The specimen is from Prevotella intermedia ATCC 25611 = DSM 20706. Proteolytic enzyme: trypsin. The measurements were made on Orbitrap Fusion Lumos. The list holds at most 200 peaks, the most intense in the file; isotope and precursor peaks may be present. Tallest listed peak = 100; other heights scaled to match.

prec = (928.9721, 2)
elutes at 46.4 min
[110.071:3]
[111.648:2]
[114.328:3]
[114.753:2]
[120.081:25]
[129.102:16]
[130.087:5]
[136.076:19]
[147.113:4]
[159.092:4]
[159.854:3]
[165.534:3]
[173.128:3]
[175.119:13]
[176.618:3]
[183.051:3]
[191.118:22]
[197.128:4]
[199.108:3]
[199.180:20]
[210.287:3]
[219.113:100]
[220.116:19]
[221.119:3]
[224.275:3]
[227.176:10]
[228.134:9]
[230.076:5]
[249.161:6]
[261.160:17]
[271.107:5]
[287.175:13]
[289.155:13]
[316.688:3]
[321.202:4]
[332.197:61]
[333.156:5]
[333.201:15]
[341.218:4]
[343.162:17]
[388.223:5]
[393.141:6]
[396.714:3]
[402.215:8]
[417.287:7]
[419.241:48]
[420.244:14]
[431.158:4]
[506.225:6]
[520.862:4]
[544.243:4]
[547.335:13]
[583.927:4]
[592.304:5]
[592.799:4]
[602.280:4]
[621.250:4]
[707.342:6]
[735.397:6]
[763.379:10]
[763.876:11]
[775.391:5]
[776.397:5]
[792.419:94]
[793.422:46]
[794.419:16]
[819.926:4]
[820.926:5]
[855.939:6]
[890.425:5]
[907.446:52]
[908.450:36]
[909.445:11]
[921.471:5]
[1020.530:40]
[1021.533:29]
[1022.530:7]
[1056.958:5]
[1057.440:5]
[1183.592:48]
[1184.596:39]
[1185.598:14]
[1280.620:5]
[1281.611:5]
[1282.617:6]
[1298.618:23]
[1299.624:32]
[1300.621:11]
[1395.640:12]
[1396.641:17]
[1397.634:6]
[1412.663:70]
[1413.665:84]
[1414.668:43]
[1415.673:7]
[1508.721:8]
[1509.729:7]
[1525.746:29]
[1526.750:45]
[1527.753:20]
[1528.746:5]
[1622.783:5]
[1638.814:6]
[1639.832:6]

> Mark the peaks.
Imm-F at 120.081, Imm-Y at 136.076, y_1 at 175.119, a_2 at 191.118, int II-CO at 199.180, b_2 at 219.113, b_2+i at 220.116, b_2+2i at 221.119, int II at 227.176, int IN at 228.134, int ND at 230.076, b_3 at 332.197, b_3+i at 333.201, int IIN at 341.218, int IND at 343.162, int NDY at 393.141, y_3-NH3 at 402.215, y_3 at 419.241, y_3+i at 420.244, int INDY at 506.225, y_4 at 547.335, y_10^2 at 592.304, y_6 at 735.397, y_13^2 at 763.379, y_13^2+i at 763.876, y_7-NH3 at 775.391, y_7 at 792.419, y_7+i at 793.422, y_7+2i at 794.419, y_14^2 at 819.926, y_8-NH3 at 890.425, y_8 at 907.446, y_8+i at 908.450, y_8+2i at 909.445, y_9 at 1020.530, y_9+i at 1021.533, y_9+2i at 1022.530, y_10 at 1183.592, y_10+i at 1184.596, y_10+2i at 1185.598, y_11-H2O at 1280.620, y_11 at 1298.618, y_11+i at 1299.624, y_11+2i at 1300.621, y_12-NH3 at 1395.640, y_12-NH3+i at 1396.641, y_12-NH3+2i at 1397.634, y_12 at 1412.663, y_12+i at 1413.665, y_12+2i at 1414.668, y_12+3i at 1415.673, y_13-NH3 at 1508.721, y_13-NH3+i at 1509.729, y_13 at 1525.746, y_13+i at 1526.750, y_13+2i at 1527.753, y_13+3i at 1528.746

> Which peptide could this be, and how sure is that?
FAIINDYLDGGMKPFR - 99%

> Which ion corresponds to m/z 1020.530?
m/z: 1020.530 | Ion: y_9 | Description: the last 9 residues (LDGGMKPFR), charge 1+